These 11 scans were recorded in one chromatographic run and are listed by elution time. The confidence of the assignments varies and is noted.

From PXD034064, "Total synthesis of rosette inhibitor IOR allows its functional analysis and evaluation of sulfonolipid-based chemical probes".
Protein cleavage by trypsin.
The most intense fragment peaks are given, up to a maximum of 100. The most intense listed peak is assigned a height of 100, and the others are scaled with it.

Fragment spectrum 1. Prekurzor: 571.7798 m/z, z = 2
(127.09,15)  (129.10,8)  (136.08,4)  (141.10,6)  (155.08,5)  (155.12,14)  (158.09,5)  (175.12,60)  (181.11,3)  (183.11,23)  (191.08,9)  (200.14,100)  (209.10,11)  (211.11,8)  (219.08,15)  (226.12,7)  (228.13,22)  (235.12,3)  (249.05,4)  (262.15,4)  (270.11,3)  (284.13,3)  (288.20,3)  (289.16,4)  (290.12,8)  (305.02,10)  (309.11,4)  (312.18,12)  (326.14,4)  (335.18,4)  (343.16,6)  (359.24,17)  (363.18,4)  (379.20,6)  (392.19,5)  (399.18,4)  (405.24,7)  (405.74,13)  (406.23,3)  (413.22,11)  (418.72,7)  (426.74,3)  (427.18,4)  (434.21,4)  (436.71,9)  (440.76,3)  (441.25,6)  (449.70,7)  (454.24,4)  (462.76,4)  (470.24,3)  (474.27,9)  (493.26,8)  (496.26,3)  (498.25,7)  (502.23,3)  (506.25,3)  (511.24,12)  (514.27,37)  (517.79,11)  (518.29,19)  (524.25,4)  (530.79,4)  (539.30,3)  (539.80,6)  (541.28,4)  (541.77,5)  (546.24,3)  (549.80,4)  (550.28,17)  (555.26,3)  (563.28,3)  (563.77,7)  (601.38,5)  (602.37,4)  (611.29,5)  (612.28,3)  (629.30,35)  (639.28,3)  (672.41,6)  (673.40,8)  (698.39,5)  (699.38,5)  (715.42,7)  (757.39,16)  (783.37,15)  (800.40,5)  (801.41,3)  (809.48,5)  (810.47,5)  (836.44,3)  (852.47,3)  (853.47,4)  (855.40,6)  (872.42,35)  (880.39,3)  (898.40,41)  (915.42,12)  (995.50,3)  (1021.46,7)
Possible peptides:
1. NLDK[Carbamyl]DTTHR - 0.45
2. [Carbamyl]-NLDKDTTHR - 0.40
The fragments leave the site open.
Organism: Salpingoeca rosetta
Fragment assignments for the leading candidate:
* 175.12 = y1+
* 312.18 = y2+
* 413.22 = y3+
* 514.27 = y4+
* 800.40 = y6+
* 915.42 = y7+
* 228.13 = b2+
* 343.16 = b3+
* 158.09 = y1-NH3+
* 496.26 = y4-H2O+
* 611.29 = y5-H2O+
* 783.37 = y6-NH3+
* 392.19 = y6-NH3++
* 898.40 = y7-NH3+
* 449.70 = y7-NH3++
* 506.25 = y8-NH3++
* 211.11 = b2-NH3+
* 326.14 = b3-NH3+
* 200.14 = a2+

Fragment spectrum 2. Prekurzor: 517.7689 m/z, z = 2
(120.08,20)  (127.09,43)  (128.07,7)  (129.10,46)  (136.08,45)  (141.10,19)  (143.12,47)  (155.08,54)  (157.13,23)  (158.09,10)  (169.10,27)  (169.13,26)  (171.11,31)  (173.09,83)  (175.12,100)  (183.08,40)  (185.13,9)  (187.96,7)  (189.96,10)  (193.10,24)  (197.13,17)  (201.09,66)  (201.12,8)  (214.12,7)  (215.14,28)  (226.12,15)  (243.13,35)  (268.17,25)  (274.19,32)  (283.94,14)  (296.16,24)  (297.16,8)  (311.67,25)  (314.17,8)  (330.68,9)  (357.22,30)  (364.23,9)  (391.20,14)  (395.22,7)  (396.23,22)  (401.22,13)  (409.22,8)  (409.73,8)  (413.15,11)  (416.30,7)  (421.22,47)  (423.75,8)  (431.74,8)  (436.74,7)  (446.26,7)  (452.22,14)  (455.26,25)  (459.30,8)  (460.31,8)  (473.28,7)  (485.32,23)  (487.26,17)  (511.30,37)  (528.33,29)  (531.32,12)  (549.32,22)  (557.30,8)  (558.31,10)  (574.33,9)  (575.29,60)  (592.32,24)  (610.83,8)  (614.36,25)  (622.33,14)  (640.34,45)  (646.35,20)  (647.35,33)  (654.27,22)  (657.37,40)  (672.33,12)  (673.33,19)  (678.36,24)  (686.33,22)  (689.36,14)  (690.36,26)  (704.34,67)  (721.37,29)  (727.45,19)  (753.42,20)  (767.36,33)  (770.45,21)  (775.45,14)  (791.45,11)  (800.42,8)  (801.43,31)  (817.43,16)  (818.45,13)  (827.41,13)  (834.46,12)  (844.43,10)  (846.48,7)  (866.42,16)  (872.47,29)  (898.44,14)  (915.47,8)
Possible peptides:
1. EALEK[Carbamyl]M[Oxidation]VR - 0.90
PTMs: carbamylation on K5 and oxidation on M6; Calculated monoisotopic mass: 1033.5226 Da; Precursor mass error: +0.6 ppm; Organism: Salpingoeca rosetta; Order taken from the database: E1-A2
Fragment assignments:
* 175.12 = y1+
* 274.19 = y2+
* 421.22 = y3+
* 592.32 = y4+
* 721.37 = y5+
* 834.46 = y6+
* 201.09 = b2+
* 314.17 = b3+
* 158.09 = y1-NH3+
* 357.22 = y3-CH4SO+
* 528.33 = y4-CH4SO+
* 575.29 = y4-NH3+
* 657.37 = y5-CH4SO+
* 704.34 = y5-NH3+
* 770.45 = y6-CH4SO+
* 817.43 = y6-NH3+
* 409.22 = y6-NH3++
* 183.08 = b2-H2O+
* 296.16 = b3-H2O+
* 173.09 = a2+

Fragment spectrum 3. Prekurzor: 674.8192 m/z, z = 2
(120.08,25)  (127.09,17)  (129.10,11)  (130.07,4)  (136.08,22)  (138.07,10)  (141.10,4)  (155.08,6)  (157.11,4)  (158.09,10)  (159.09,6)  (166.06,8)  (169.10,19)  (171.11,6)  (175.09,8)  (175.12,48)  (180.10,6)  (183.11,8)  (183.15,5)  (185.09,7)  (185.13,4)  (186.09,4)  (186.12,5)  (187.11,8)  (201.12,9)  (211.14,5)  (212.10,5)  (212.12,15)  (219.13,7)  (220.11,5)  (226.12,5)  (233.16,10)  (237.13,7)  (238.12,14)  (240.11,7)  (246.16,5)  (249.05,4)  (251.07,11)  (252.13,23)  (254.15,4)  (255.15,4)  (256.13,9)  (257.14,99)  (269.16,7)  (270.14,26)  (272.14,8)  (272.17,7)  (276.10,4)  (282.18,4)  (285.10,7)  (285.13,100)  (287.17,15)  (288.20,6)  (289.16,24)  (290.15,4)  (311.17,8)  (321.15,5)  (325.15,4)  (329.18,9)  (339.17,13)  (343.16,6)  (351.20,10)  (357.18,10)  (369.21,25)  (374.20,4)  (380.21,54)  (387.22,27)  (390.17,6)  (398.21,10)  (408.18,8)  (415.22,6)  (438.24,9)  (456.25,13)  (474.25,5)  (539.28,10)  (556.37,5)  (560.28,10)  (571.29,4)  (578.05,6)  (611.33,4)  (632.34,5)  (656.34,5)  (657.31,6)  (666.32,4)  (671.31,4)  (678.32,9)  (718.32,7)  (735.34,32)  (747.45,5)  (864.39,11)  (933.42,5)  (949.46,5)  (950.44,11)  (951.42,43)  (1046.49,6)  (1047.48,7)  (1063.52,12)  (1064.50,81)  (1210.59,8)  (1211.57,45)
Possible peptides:
1. HFISQ[Deamidated]GPYENR - 0.99
PTMs: deamidation on Q5; Calculated monoisotopic mass: 1347.6208 Da; Precursor mass error: +2.3 ppm; Organism: Salpingoeca rosetta; Order taken from the database: P7-E9
Fragment assignments:
* 175.12 = y1+
* 289.16 = y2+
* 678.32 = y5+
* 735.34 = y6+
* 864.39 = y7+
* 951.42 = y8+
* 1064.50 = y9+
* 1211.57 = y10+
* 285.13 = b2+
* 398.21 = b3+
* 671.31 = b6+
* 157.11 = y1-H2O+
* 158.09 = y1-NH3+
* 272.14 = y2-NH3+
* 718.32 = y6-NH3+
* 1046.49 = y9-H2O+
* 380.21 = b3-H2O+
* 257.14 = a2+
* 127.09 = internal GP-CO
* 155.08 = internal GP
* 183.11 = internal IS-H2O
* 201.12 = internal IS
* 390.17 = internal PYE
* 120.08 = immonium F
* 136.08 = immonium Y

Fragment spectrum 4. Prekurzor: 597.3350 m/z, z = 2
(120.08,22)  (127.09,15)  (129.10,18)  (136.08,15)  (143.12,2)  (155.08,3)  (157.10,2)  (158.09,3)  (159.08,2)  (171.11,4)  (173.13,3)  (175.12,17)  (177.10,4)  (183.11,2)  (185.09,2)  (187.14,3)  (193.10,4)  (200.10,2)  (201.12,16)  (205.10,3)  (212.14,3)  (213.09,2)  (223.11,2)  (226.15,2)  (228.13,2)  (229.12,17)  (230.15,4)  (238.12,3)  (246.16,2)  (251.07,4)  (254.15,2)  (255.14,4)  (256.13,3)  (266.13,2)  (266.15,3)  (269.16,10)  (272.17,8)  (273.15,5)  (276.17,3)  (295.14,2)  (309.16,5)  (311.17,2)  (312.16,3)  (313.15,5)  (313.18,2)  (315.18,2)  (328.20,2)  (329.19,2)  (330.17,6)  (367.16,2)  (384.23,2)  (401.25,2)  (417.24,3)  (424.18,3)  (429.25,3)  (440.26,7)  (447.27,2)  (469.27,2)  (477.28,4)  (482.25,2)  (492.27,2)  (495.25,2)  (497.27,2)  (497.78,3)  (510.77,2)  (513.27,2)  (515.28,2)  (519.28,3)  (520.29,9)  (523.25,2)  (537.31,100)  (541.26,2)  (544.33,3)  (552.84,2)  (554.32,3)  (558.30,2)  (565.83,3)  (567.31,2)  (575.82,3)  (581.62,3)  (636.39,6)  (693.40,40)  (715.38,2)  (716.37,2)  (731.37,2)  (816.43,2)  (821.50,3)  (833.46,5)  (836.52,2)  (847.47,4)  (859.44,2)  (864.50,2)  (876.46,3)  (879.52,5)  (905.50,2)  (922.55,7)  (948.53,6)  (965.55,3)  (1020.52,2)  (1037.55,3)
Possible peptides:
1. VETK[Carbamyl]GVPPAPR - 0.90
PTMs: carbamylation on K4; Calculated monoisotopic mass: 1192.6564 Da; Precursor mass error: -0.8 ppm; Organism: Salpingoeca rosetta; Order taken from the database: V1-E2, P8-A9
Fragment assignments:
* 175.12 = y1+
* 272.17 = y2+
* 440.26 = y4+
* 537.31 = y5+
* 269.16 = y5++
* 636.39 = y6+
* 693.40 = y7+
* 864.50 = y8+
* 965.55 = y9+
* 229.12 = b2+
* 329.19 = b6++
* 158.09 = y1-NH3+
* 255.14 = y2-NH3+
* 520.29 = y5-NH3+
* 847.47 = y8-NH3+
* 948.53 = y9-NH3+
* 312.16 = b3-H2O+
* 541.26 = b5-NH3+
* 833.46 = b8-H2O+
* 201.12 = a2+
* 129.10 = internal GV-CO
* 157.10 = internal GV
* 254.15 = internal GVP
* 266.15 = internal PPA
* 273.15 = internal TK[Carbamyl]
* 328.20 = internal K[Carbamyl]GV
* 429.25 = internal TK[Carbamyl]GV

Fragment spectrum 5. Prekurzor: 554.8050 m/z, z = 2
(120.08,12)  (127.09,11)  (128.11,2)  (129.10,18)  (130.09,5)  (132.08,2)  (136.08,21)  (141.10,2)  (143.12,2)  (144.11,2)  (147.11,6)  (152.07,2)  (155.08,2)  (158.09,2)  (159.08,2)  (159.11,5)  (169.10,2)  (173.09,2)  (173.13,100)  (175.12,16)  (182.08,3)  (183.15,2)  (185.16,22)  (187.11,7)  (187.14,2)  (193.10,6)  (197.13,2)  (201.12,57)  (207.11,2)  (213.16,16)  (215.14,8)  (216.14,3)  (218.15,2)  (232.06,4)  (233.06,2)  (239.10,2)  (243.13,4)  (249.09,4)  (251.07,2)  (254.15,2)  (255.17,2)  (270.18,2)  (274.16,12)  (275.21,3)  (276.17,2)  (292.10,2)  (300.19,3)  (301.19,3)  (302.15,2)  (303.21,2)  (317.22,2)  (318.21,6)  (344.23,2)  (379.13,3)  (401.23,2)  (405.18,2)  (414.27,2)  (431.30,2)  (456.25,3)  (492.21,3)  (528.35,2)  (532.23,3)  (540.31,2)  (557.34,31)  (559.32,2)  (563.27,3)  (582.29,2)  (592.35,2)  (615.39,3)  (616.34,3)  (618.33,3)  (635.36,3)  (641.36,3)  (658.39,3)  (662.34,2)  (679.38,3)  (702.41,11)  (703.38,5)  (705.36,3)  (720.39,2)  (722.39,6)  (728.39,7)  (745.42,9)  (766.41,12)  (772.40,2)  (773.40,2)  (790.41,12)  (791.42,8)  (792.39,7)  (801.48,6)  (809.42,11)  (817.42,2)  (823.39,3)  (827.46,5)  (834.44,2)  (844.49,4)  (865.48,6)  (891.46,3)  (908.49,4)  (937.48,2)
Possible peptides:
1. SLVSSGM[Oxidation]LK[Carbamyl]K - 0.90
PTMs: oxidation on M7 and carbamylation on K9; Calculated monoisotopic mass: 1107.5958 Da; Precursor mass error: -0.3 ppm; Organism: Salpingoeca rosetta; Order taken from the database: S1-L2, G6-M7
Fragment assignments:
* 147.11 = y1+
* 318.21 = y2+
* 431.30 = y3+
* 635.36 = y5+
* 722.39 = y6+
* 809.42 = y7+
* 908.49 = y8+
* 201.12 = b2+
* 300.19 = b3+
* 129.10 = y1-H2O+
* 130.09 = y1-NH3+
* 301.19 = y2-NH3+
* 414.27 = y3-NH3+
* 618.33 = y5-NH3+
* 658.39 = y6-CH4SO+
* 705.36 = y6-NH3+
* 745.42 = y7-CH4SO+
* 792.39 = y7-NH3+
* 844.49 = y8-CH4SO+
* 891.46 = y8-NH3+
* 173.13 = a2+
* 292.10 = internal SGM[Oxidation]
* 379.13 = internal SSGM[Oxidation]
* 405.18 = internal SGM[Oxidation]L

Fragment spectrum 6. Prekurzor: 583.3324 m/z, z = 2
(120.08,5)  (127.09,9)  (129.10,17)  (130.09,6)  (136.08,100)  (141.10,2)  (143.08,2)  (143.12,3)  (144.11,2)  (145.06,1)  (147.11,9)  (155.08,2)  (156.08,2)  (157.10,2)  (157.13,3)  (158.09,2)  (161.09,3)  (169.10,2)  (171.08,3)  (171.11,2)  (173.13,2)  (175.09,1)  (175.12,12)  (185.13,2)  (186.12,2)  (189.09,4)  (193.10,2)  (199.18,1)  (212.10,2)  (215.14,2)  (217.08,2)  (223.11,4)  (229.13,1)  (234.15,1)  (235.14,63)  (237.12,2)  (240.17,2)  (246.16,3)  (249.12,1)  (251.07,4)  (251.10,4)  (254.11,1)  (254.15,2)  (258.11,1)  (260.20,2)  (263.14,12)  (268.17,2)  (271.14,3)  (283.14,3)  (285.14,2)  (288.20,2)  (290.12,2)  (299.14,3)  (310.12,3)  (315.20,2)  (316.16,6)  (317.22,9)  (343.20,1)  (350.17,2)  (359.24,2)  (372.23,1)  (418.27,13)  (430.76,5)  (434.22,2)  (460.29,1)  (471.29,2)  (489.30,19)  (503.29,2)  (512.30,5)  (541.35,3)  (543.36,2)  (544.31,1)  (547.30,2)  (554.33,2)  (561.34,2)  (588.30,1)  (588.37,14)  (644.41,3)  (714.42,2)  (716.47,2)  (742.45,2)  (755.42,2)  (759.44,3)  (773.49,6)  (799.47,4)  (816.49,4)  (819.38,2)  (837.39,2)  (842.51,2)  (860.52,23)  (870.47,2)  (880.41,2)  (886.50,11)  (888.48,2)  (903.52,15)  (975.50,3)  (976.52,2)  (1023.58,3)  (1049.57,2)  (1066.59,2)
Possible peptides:
1. VYSGK[Carbamyl]VATGLK - 0.90
PTMs: carbamylation on K5; Calculated monoisotopic mass: 1164.6503 Da; Precursor mass error: -0.0 ppm; Organism: Salpingoeca rosetta; Order taken from the database: G4-K5
Fragment assignments:
* 147.11 = y1+
* 260.20 = y2+
* 317.22 = y3+
* 418.27 = y4+
* 489.30 = y5+
* 588.37 = y6+
* 816.49 = y8+
* 903.52 = y9+
* 1066.59 = y10+
* 263.14 = b2+
* 350.17 = b3+
* 129.10 = y1-H2O+
* 130.09 = y1-NH3+
* 471.29 = y5-H2O+
* 742.45 = y7-NH3+
* 799.47 = y8-NH3+
* 886.50 = y9-NH3+
* 1049.57 = y10-NH3+
* 235.14 = a2+
* 143.12 = internal VA-CO
* 145.06 = internal SG
* 171.11 = internal VA
* 223.11 = internal YS-CO
* 229.13 = internal GK[Carbamyl]
* 251.10 = internal YS
* 316.16 = internal SGK[Carbamyl]
* 343.20 = internal ATGL
* 136.08 = immonium Y

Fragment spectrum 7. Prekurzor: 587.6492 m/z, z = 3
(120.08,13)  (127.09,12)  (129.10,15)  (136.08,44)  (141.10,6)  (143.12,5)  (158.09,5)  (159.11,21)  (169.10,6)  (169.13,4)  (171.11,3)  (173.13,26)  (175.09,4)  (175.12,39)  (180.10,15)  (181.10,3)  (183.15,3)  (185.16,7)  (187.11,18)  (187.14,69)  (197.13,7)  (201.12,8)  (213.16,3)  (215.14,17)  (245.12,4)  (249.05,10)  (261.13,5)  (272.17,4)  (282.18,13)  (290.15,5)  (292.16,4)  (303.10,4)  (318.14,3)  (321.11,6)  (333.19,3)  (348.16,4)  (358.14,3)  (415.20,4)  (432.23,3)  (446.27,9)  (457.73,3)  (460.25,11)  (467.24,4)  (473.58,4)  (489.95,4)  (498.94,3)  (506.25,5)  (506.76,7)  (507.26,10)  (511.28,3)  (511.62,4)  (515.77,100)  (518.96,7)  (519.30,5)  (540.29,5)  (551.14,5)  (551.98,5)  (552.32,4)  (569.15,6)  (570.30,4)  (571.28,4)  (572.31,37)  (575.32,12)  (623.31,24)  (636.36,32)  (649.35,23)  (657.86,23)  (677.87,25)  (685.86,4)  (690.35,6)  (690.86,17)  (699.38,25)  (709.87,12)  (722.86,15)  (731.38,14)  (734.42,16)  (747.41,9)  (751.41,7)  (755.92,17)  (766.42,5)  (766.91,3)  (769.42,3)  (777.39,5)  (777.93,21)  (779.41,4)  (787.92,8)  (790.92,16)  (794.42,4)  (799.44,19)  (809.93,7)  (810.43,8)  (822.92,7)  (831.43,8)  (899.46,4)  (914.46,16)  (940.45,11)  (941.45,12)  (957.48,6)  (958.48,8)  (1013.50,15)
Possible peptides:
1. VSLM[Oxidation]K[Carbamyl]IPSRDELASR - 0.90
PTMs: oxidation on M4 and carbamylation on K5; Calculated monoisotopic mass: 1759.9251 Da; Precursor mass error: +0.4 ppm; Organism: Salpingoeca rosetta; Order taken from the database: S8-R9, A13-S14
Fragment assignments:
* 175.12 = y1+
* 333.19 = y3+
* 446.27 = y4+
* 575.32 = y5+
* 690.35 = y6+
* 467.24 = y8++
* 515.77 = y9++
* 572.31 = y10++
* 657.86 = y11++
* 731.38 = y12++
* 787.92 = y13++
* 831.43 = y14++
* 187.11 = b2+
* 158.09 = y1-NH3+
* 245.12 = y2-NH3+
* 1013.50 = y9-NH3+
* 506.76 = y9-H2O++
* 507.26 = y9-NH3++
* 649.35 = y11-NH3++
* 699.38 = y12-CH4SO++
* 722.86 = y12-NH3++
* 755.92 = y13-CH4SO++
* 779.41 = y13-NH3++
* 799.44 = y14-CH4SO++
* 822.92 = y14-NH3++
* 169.10 = b2-H2O+
* 282.18 = b3-H2O+
* 159.11 = a2+
* 348.16 = internal SLM[Oxidation]
* 432.23 = internal LM[Oxidation]K[Carbamyl]

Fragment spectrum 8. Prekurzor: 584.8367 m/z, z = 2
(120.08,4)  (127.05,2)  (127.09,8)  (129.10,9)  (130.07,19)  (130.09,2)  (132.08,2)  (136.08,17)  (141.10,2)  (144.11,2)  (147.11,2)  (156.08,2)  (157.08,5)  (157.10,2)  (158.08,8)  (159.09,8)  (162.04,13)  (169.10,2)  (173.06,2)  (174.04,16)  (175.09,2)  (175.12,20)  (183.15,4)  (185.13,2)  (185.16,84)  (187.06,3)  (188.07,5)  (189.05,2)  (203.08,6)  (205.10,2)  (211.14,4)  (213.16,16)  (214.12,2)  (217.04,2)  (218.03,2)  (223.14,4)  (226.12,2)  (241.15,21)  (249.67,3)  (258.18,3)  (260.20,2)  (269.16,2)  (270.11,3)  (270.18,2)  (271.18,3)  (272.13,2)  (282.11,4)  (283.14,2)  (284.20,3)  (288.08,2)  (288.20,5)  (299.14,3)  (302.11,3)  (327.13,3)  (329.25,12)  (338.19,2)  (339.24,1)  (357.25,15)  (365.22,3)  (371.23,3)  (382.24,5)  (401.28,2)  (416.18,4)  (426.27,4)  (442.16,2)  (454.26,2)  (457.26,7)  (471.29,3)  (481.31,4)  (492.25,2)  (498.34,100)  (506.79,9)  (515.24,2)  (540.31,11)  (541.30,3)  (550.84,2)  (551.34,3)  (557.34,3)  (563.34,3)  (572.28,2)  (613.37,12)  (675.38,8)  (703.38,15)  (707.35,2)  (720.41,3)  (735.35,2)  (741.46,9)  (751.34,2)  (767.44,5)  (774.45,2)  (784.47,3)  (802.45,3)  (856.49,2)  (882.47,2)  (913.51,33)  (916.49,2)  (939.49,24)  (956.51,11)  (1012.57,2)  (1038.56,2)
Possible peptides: no reliable match

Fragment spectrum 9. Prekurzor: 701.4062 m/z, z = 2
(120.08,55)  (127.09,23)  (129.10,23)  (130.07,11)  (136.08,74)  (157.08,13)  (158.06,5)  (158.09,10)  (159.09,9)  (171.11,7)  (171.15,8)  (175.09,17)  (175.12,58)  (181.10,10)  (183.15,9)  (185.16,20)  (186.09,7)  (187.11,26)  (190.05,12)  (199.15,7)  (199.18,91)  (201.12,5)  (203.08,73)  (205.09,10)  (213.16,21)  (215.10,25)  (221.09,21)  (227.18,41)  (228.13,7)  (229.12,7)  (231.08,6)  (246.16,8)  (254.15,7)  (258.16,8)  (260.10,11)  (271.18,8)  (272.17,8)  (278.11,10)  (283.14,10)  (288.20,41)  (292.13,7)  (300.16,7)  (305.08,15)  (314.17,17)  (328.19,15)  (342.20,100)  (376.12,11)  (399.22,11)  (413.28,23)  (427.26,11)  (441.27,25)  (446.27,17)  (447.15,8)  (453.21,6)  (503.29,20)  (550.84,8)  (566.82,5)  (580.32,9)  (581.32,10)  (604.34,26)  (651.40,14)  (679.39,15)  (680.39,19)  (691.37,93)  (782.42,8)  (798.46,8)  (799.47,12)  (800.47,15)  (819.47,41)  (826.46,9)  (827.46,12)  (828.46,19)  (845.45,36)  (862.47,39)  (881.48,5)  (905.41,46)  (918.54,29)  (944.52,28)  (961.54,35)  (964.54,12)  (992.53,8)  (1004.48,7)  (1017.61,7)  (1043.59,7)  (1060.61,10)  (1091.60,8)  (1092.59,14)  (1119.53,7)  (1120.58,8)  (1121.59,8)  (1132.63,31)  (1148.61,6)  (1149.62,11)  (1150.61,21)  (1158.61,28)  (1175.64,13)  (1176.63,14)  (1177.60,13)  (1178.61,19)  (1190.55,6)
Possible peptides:
1. LIDVVK[Carbamyl]STGTVAR - 0.90
PTMs: carbamylation on K6; Calculated monoisotopic mass: 1400.7987 Da; Precursor mass error: -0.6 ppm; Organism: Salpingoeca rosetta; Order taken from the database: T10-V11
Fragment assignments:
* 175.12 = y1+
* 246.16 = y2+
* 446.27 = y4+
* 503.29 = y5+
* 604.34 = y6+
* 691.37 = y7+
* 862.47 = y8+
* 961.54 = y9+
* 1060.61 = y10+
* 1175.64 = y11+
* 227.18 = b2+
* 342.20 = b3+
* 441.27 = b4+
* 158.09 = y1-NH3+
* 845.45 = y8-NH3+
* 944.52 = y9-NH3+
* 1043.59 = y10-NH3+
* 1158.61 = y11-NH3+
* 199.18 = a2+
* 413.28 = a4+
* 314.17 = internal DVV
* 328.19 = internal IDV
* 427.26 = internal IDVV
* 1176.63 = y11+ isotope

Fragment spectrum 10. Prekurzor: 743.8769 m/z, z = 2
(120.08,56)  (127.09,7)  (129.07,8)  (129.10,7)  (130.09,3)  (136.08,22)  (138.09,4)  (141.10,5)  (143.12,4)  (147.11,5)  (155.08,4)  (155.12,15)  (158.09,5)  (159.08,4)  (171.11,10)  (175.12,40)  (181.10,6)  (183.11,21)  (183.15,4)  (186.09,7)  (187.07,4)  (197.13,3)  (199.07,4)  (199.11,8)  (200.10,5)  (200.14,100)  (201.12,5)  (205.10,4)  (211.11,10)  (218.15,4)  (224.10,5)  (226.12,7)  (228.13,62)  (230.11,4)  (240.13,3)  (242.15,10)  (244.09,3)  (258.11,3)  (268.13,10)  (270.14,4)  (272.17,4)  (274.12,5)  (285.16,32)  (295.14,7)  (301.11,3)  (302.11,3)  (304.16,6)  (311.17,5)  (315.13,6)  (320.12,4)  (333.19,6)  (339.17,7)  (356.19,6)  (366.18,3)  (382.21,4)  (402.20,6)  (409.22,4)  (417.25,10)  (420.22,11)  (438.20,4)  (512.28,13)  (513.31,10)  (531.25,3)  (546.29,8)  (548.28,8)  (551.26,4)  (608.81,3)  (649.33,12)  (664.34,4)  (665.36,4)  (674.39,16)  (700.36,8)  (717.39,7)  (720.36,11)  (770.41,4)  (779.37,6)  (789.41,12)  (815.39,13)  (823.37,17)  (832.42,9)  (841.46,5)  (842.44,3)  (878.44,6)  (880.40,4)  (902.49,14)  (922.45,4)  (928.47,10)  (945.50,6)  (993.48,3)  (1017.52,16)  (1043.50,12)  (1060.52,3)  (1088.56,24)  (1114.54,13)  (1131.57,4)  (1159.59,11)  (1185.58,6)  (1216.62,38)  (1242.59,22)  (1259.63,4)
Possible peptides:
1. NLGAADIDK[Carbamyl]ELER - 0.90
PTMs: carbamylation on K9; Calculated monoisotopic mass: 1485.7423 Da; Precursor mass error: -2.1 ppm; Organism: Salpingoeca rosetta; Order taken from the database: N1-L2
Fragment assignments:
* 175.12 = y1+
* 304.16 = y2+
* 417.25 = y3+
* 546.29 = y4+
* 717.39 = y5+
* 832.42 = y6+
* 945.50 = y7+
* 1060.52 = y8+
* 1131.57 = y9+
* 1259.63 = y11+
* 228.13 = b2+
* 285.16 = b3+
* 356.19 = b4+
* 158.09 = y1-NH3+
* 700.36 = y5-NH3+
* 815.39 = y6-NH3+
* 928.47 = y7-NH3+
* 1043.50 = y8-NH3+
* 1114.54 = y9-NH3+
* 1185.58 = y10-NH3+
* 1242.59 = y11-NH3+
* 211.11 = b2-NH3+
* 268.13 = b3-NH3+
* 339.17 = b4-NH3+
* 409.22 = b5-H2O+
* 200.14 = a2+
* 129.07 = internal GA
* 143.12 = internal LG-CO
* 159.08 = internal AD-CO
* 171.11 = internal LG
* 187.07 = internal AD
* 200.10 = internal GAA
* 242.15 = internal LGA
* 258.11 = internal AAD
* 315.13 = internal GAAD

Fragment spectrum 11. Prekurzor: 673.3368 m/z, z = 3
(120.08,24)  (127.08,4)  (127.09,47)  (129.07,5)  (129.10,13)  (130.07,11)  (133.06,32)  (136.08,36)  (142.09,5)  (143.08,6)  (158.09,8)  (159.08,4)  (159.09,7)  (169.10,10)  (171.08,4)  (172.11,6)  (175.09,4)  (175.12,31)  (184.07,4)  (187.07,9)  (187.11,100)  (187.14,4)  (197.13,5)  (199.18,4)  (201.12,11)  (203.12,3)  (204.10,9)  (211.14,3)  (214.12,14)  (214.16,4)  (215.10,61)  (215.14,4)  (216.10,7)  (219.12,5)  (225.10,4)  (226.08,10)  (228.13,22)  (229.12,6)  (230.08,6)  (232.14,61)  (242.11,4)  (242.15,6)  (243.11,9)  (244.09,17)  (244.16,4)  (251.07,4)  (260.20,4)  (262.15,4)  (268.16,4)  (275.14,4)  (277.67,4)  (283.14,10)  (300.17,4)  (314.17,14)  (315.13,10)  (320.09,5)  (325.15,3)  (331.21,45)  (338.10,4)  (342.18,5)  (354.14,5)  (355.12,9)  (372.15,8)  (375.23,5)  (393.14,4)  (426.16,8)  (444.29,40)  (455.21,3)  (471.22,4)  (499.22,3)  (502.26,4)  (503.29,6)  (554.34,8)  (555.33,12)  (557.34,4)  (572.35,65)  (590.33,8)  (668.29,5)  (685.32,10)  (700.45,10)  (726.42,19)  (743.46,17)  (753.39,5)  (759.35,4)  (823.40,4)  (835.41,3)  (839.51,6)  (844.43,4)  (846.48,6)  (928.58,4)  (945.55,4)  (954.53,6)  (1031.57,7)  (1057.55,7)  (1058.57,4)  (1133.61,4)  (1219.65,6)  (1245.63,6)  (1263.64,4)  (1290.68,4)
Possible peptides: none found